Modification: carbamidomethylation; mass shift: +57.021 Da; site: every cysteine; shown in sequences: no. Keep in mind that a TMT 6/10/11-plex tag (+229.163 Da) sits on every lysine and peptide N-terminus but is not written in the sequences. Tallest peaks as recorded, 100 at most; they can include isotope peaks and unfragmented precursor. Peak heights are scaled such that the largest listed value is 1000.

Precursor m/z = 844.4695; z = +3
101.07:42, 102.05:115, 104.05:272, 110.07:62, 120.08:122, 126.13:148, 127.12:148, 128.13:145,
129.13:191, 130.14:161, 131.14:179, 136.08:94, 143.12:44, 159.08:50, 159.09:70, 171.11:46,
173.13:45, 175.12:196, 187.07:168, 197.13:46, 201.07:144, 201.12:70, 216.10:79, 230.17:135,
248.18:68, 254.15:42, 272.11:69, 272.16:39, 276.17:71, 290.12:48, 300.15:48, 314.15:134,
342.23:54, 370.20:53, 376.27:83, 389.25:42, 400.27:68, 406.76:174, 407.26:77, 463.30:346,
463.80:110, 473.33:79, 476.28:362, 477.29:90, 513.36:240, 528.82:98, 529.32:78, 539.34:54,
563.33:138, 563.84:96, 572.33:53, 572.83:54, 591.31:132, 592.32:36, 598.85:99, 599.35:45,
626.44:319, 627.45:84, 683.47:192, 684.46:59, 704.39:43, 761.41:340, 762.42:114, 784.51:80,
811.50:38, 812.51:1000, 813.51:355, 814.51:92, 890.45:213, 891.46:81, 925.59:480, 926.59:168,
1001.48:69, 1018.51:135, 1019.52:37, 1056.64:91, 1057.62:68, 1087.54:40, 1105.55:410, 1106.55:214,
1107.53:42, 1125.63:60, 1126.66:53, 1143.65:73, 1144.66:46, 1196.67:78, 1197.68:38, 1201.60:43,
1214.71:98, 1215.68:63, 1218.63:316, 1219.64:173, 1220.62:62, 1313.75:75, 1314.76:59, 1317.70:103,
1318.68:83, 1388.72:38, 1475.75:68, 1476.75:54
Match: GLLIGEIMSAVLSQEGIDSLTR (prob. 99%)
Chemical formula: C107[13C]4H192N27[15N]O36S; Mass error: -0.5 ppm; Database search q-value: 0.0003; From protein: Complement component 5 (C5, A0A0F6QMJ3); Residues: 981-1002; Precursor neutral mass: 2530.387 Da
Identified fragments: Q immonium (101.07), E immonium (102.05), M immonium (104.05), tag reporter (126.13), tag reporter (127.12), tag reporter (128.13), tag reporter (129.13), tag reporter (130.14), tag reporter (131.14), internal IG-CO (143.12), internal SA (159.08), internal IG (171.11), internal LS-CO (173.13), y(1) (175.12), internal GE (187.07), internal LS (201.12), internal SQ (216.10), intact tag (230.17), internal MSA-H2O (272.11), y(2) (276.17), internal MSA (290.12), internal IGE (300.15), y(3) (389.25), b(2) (400.27), y(4) (476.28), y(4) 13C (477.29), b(3) (513.36), y(5) (591.31), y(5) 13C (592.32), b(4) (626.44), b(4) 13C (627.45), b(5) (683.47), y(6) (704.39), y(7) (761.41), y(7) 13C (762.42), a(6) (784.51), b(6) (812.51), b(6) 13C (813.51), b(6) 13C2 (814.51), y(8) (890.45), y(8) 13C (891.46), b(7) (925.59), b(7) 13C (926.59), y(9)-NH3 (1001.48), y(9) (1018.51), y(9) 13C (1019.52), b(8) (1056.64), y(10)-H2O (1087.54), y(10) (1105.55), y(10) 13C (1106.55), b(9) (1143.65), b(9) 13C (1144.66), b(10)-H2O (1196.67), b(10)-H2O 13C (1197.68), y(11)-NH3 (1201.60), b(10) (1214.71), y(11) (1218.63), y(11) 13C (1219.64), b(11) (1313.75), b(11) 13C (1314.76), y(12) (1317.70), y(13) (1388.72)

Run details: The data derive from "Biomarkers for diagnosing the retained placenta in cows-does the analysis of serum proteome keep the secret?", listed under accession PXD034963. Species: Bos taurus. The sample: material: serum; time: 12-24 h after calving; mixed groups: retained placenta and physiologic puerperium samples plus pooled internal standard. Digestion of the proteins employed trypsin. Mass spectrometer: Q Exactive.